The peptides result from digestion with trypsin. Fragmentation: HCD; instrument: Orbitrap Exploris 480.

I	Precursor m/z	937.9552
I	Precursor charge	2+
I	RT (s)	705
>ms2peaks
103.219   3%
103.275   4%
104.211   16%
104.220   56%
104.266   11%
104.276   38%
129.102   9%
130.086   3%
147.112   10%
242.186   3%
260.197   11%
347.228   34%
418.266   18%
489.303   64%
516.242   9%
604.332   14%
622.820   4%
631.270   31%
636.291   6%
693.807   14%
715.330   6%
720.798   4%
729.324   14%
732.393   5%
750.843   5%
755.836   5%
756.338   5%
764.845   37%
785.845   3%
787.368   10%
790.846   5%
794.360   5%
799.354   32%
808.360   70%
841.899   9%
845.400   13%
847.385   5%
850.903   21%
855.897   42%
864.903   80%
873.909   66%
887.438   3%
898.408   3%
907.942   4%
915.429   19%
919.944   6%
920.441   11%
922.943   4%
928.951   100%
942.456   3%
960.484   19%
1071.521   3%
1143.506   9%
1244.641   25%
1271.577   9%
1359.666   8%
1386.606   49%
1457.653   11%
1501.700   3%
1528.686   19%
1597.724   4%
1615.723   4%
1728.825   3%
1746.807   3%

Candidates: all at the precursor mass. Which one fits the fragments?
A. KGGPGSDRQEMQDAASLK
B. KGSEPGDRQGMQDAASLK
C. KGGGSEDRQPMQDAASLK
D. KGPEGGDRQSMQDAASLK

KGGGSEDRQPMQDAASLK, labeled C.

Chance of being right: 99%
Peak annotations: 928.951 (p-H2O++), 864.903 (b17++), 808.360 (b16++), 873.909 (y17++), 489.303 (y5+), 1386.606 (b13+), 855.897 (b17-H2O++), 764.845 (b15++), 347.228 (y3+), 799.354 (b16-H2O++), 631.270 (b7+), 1244.641 (y11+), 960.484 (y9+), 915.429 (b9+), 1528.686 (b15+), 418.266 (y4+), 604.332 (y6+), 693.807 (b13++), 729.324 (b14++), 845.400 (y16++), 260.197 (y2+), 1457.653 (b14+), 787.368 (b8+), 147.112 (y1+), 1271.577 (b12+), 516.242 (b6+), 129.102 (y1-H2O+), 1359.666 (y12+), 636.291 (b12++), 756.338 (b15-NH3++), 755.836 (b15-H2O++), 732.393 (y7+), 1615.723 (b16+), 622.820 (y11++), 242.186 (y2-H2O+), 898.408 (b9-NH3+), 887.438 (a9+), 1746.807 (y17+), 1071.521 (y10-NH3+), 130.086 (y1-NH3+)